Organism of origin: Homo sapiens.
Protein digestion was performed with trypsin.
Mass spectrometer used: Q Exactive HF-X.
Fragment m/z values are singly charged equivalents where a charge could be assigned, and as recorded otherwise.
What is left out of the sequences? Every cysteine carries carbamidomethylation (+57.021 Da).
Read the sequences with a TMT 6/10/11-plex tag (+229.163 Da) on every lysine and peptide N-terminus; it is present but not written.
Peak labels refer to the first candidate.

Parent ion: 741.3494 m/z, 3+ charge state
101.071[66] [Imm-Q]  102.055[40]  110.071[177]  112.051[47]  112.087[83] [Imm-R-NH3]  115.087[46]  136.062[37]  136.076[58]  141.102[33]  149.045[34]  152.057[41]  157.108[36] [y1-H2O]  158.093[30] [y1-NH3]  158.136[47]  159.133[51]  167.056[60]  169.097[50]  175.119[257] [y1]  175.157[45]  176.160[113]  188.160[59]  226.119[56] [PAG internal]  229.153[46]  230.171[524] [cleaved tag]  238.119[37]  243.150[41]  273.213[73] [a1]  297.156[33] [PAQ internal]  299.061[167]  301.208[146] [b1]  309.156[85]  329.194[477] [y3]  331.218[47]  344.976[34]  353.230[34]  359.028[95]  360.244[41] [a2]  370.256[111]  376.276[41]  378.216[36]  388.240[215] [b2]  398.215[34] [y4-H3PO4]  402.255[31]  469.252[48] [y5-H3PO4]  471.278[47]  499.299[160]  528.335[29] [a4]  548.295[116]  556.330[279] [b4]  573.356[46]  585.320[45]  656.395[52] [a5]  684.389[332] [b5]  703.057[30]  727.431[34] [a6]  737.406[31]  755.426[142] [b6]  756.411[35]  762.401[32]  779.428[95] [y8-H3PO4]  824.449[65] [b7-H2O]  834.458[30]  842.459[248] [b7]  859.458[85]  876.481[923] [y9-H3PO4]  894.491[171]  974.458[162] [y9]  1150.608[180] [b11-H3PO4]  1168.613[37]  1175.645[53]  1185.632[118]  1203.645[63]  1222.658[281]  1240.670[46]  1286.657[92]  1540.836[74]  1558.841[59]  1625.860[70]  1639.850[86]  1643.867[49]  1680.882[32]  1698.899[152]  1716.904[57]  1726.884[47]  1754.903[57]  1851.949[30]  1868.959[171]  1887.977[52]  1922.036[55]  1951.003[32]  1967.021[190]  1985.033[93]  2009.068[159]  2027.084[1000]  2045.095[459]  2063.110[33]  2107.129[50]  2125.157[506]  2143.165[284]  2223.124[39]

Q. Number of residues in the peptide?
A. Residue count: 20.

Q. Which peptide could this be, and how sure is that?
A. ASPAQASPAGT(+79.97)PPGRAS(+79.97)PGR
Probability: 98%

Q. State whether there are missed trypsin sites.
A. 1 missed, following R15.

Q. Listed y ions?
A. y1, y3 and y9.

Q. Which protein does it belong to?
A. Transmembrane protease serine 13 (TMPRSS13, Q9BYE2), residues 54 to 73.